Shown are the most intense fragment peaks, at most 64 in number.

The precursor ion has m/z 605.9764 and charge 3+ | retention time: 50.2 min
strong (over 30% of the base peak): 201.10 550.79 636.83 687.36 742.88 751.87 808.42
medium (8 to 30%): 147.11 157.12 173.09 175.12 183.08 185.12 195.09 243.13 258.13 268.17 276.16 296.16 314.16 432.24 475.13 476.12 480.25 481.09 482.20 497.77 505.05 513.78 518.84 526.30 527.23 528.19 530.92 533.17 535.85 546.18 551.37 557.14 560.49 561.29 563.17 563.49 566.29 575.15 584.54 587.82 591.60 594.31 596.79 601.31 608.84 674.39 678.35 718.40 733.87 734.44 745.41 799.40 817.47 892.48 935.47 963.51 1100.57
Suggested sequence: EALETATHAFALEGVEK [firm, 99%]
Molecular formula: C80H126N20O28 | Monoisotopic mass: 1814.9050 Da | Explained intensity: 55% | Backbone bonds with an ion: 13 of 16 | Protein match: ER membrane protein complex subunit 3 (TGME49_230100, A0A125YFK0) | Protein positions: 251-267 | Protein's organism: Toxoplasma gondii | Order not fixed by the main ion series: E1-A2, A11-L12, G14-V15
Fragment matches:
ion	m/z
y1	147.11
a2	173.09
int LE	243.13
y2	276.16
b3-H2O	296.16
y4	432.24
y10(2+)	550.79
y5	561.29
y11(2+)	601.31
y12(2+)	636.83
y13-H2O(2+)	678.35
y13(2+)	687.36
y14-H2O(2+)	742.88
y7	745.41
y14(2+)	751.87
y15-H2O(2+)	799.40
y15(2+)	808.42
y8	892.48
y9	963.51
y10	1100.57

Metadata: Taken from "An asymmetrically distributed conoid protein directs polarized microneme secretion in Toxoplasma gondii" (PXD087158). Sample source (organism): Toxoplasma gondii ME49. Sample details: extract: streptavidin enrichment of biotinylated proteins, in-gel tryptic digest. The protein sample was treated with trypsin for digestion.